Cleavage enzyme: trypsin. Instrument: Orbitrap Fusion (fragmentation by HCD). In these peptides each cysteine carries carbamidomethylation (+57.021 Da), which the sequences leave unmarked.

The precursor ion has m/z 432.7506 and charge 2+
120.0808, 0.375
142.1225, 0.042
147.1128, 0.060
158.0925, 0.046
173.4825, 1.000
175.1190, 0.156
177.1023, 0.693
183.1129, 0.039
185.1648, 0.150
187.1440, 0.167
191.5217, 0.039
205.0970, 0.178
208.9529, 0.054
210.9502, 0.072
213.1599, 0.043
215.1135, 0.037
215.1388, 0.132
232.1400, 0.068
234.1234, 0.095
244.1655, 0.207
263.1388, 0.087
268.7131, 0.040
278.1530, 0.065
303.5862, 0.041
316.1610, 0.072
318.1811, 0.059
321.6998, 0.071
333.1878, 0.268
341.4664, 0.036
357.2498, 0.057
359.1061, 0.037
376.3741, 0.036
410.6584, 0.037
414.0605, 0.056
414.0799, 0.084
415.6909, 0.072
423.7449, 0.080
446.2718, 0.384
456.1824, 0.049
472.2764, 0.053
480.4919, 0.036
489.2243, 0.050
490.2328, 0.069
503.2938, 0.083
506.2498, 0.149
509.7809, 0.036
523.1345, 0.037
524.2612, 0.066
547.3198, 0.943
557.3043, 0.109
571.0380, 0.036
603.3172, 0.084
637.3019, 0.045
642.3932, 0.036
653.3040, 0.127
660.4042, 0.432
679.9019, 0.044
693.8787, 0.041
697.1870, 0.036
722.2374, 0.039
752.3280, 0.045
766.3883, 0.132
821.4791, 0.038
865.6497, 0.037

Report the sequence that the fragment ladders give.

Precursor neutral mass is 863.487 Da (m/z 432.7506, charge state 2+).

y ladder (C-terminus first), start = water + proton (19.018):
y1 175.1190: +156.1012 = R
y2 232.1400: +57.0210 = G
y3 333.1878: +101.0478 = T
y4 446.2718: +113.0840 = L/I
y5 547.3198: +101.0480 = T
y6 660.4042: +113.0844 = L/I
Subtract the last y ion from the whole peptide (MH+): 204.09 = maybe F + G; order not shown

The b-ion series, read from the N-terminus, with a start of 1.007 (one proton):
b2 205.0970: +204.0897 = maybe F + G; order not shown
b3 318.1811: +113.0841 = L/I

Combined: [204.0897]LTLTGR. These steps give only the mass of each gap. Each L may be isoleucine.

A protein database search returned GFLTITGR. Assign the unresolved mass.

Gap 204.0897 -> GF (204.090)
Calculated mass 863.487 Da; observed 863.487 Da.

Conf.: 0.99
Fragment matches: imm F (120.08), y1-NH3 (158.09), y1 (175.12), a2 (177.10), int(LT-CO) (187.14), b2 (205.10), y2-NH3 (215.11), int(LT) (215.14), y2 (232.14), y3-NH3 (316.16), b3 (318.18), y6-H2O^2+ (321.70), y3 (333.19), precursor-H2O^2+ (423.74), y4 (446.27), y5 (547.32), y6-H2O (642.39), y6 (660.40)